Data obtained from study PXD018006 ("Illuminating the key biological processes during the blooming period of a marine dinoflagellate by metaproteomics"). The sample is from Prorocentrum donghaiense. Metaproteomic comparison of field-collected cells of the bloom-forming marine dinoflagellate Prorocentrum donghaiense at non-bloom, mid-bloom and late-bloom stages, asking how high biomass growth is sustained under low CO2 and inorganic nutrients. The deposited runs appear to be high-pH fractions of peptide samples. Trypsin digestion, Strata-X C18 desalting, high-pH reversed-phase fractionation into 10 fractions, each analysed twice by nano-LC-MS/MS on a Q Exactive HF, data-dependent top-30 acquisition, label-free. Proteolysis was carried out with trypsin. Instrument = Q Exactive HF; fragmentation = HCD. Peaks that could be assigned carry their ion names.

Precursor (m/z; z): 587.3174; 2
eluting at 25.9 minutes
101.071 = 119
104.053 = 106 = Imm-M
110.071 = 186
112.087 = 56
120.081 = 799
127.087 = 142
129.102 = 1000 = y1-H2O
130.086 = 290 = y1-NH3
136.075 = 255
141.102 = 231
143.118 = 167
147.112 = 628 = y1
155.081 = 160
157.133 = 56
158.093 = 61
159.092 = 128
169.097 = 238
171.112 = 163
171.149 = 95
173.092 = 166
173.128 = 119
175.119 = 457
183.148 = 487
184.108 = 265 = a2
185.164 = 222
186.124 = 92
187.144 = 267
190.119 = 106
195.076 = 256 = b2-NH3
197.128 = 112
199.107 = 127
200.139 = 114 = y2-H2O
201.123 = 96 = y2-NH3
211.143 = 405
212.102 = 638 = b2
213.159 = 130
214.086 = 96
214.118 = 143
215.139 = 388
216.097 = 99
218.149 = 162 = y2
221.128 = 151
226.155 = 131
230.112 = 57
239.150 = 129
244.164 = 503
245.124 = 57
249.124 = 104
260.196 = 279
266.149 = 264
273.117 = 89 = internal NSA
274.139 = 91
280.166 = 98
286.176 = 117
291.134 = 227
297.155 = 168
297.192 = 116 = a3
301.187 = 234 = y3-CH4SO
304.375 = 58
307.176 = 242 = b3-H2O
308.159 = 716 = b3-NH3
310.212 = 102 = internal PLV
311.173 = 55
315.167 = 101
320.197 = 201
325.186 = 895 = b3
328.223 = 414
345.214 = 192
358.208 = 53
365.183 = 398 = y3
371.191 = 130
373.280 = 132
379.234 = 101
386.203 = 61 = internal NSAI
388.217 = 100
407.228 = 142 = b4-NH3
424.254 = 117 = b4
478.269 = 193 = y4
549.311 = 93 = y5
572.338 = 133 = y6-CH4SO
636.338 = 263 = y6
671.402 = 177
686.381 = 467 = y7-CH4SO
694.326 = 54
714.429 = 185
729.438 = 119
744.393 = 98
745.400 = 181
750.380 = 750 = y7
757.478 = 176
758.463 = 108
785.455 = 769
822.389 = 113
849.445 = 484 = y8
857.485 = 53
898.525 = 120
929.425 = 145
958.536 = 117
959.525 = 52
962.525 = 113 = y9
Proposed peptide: NPLVNSAIM[Oxidation]AK - 0.99
Mods: oxidation on M9; Formula: C50H88N14O16S; Mass error: -1.8 ppm; Intensity explained: 42%; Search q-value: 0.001; Protein: Large ribosomal subunit protein uL4 C-terminal domain-containing protein (PCOR1329_LOCUS39565, A0ABN9TIZ3); Position in protein: 114-124; Residues whose order the peaks leave open: N1-P2